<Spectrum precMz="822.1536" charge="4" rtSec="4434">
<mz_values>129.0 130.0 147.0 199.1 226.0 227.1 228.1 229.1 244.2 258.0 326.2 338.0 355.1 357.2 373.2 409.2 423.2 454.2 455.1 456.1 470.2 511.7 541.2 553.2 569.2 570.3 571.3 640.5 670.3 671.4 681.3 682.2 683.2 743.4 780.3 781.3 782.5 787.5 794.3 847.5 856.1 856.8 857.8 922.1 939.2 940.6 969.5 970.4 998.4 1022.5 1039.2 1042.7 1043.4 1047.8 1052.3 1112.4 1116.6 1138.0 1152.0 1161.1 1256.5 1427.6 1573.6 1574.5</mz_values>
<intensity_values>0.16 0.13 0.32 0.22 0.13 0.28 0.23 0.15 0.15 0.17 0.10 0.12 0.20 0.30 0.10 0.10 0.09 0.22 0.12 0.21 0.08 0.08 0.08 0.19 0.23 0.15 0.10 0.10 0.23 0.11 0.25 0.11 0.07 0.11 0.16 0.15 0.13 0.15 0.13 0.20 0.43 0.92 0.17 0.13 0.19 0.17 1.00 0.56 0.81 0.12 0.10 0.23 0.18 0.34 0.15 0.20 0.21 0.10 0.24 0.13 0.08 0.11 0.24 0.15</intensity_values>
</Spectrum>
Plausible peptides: {"VEQVLPVEQVQVPEPESSEMEDHPVAQQK": "highly likely"}
Modifications: none | Elemental formula: C141H225N37O51S | Monoisotopic mass: 3284.5871 Da | Precursor error: -0.5 ppm | Intensity explained: 34% | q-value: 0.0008 | Protein: Uncharacterized protein LOC735156 isoform X1 (dlgap5.L, A0A8J1LF02) | Position in protein: 925-953 | Protein's organism: Xenopus laevis | Order not fixed by the main ion series: V1-Q3, P6-Q9, V10-V12, P13-E14, P15-E16, S17-E19, M20-H23, P24-Q28
Peak identities:
| m/z | ion |
|---|---|
| 129.0 | y1-H2O |
| 147.0 | y1 |
| 258.0 | y2-NH3 |
| 357.2 | b3 |
| 456.1 | b4 |
| 511.7 | b9++ |
| 569.2 | b5 |
| 670.3 | y6 |
| 671.4 | y6 isotope |
| 743.4 | y13++ |
| 847.5 | y15-H2O++ |
| 856.8 | y15++ |
| 969.5 | y17++ |
| 1022.5 | b9 |
| 1043.4 | b19-H2O++ |
| 1052.3 | b19++ |

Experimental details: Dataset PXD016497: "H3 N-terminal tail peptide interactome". The sample originates from Xenopus laevis. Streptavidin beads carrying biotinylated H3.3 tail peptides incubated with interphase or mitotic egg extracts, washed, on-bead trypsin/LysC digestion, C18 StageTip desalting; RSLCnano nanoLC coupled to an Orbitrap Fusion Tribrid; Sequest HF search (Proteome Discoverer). Conditions of this sample: material: egg extract; extract: biotinylated H3.3 N-terminal tail peptide pull-down, streptavidin beads. The sample was digested using trypsin. Fragmentation type: HCD. The fragment scans are low resolution (about ±0.5 m/z).